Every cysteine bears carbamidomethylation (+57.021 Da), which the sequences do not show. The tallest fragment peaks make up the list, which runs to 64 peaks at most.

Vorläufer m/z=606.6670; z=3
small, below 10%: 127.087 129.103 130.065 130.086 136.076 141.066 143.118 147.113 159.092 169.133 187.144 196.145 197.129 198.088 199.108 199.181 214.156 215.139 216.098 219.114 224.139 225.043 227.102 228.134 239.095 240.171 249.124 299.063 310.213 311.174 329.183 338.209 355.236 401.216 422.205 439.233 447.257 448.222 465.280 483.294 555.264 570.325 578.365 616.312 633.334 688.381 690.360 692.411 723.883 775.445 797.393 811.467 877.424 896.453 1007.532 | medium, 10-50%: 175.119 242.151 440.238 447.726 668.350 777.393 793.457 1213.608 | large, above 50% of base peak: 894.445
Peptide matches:
#1 QLIQLNTLPELDQHR - 0.99
Formula: C79H132N24O25
Calculated monoisotopic mass: 1816.9795 Da
Precursor error: -0.2 ppm
Explained intensity: 67%
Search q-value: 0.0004
Peak assignments: 175.119 y1; 187.144 internal TL-CO; 197.129 internal TL-H2O; 198.088 internal NT-H2O; 199.108 internal PE-CO; 214.156 a2; 215.139 internal TL; 216.098 internal NT; 224.139 b2-H2O; 227.102 internal PE; 228.134 internal LN; 242.151 b2; 311.174 internal LNT-H2O; 329.183 internal LNT; 338.209 b3-NH3; 355.236 b3; 440.238 y3; 447.726 y7++; 448.222 y7++ isotope; 465.280 b4-H2O; 483.294 b4; 555.264 y4; 578.365 b5-H2O; 668.350 y5; 692.411 b6-H2O; 793.457 b7-H2O; 797.393 y6; 811.467 b7; 877.424 y7-NH3; 894.445 y7; 1007.532 y8

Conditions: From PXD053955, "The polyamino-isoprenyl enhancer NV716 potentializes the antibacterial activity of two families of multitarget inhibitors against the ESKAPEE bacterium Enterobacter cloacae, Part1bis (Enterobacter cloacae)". The sample derives from Enterobacter cloacae. Sample conditions: strain: ATCC 23355; material: cell lysate; extract: streptavidin enrichment of click-labelled proteins. The protease used was trypsin. Recorded on Q Exactive Plus. Note that fragments of known charge are reported as if singly charged.